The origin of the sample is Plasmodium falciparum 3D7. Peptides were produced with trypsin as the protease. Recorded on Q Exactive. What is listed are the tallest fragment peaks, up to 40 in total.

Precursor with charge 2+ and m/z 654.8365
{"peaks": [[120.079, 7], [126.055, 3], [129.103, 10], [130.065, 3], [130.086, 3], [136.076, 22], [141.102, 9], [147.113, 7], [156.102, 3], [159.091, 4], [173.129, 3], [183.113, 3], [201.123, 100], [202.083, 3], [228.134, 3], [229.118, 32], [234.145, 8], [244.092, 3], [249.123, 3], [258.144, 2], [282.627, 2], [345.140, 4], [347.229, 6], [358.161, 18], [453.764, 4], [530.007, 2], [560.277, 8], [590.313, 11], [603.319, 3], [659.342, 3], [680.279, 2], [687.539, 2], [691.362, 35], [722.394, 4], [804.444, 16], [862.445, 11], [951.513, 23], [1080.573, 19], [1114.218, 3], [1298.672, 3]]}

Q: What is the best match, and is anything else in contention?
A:
#1 DIEFLTNELSK, 99%

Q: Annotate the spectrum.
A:
a2	201.123
y6	691.362
b2	229.118
y8	951.513
b3	358.161
y7	804.444
y5	590.313
y1-18	129.103
y2	234.145
imm. F	120.079
y1	147.113
y3	347.229
internal TNE	345.140
internal NE	244.092
y1-17	130.086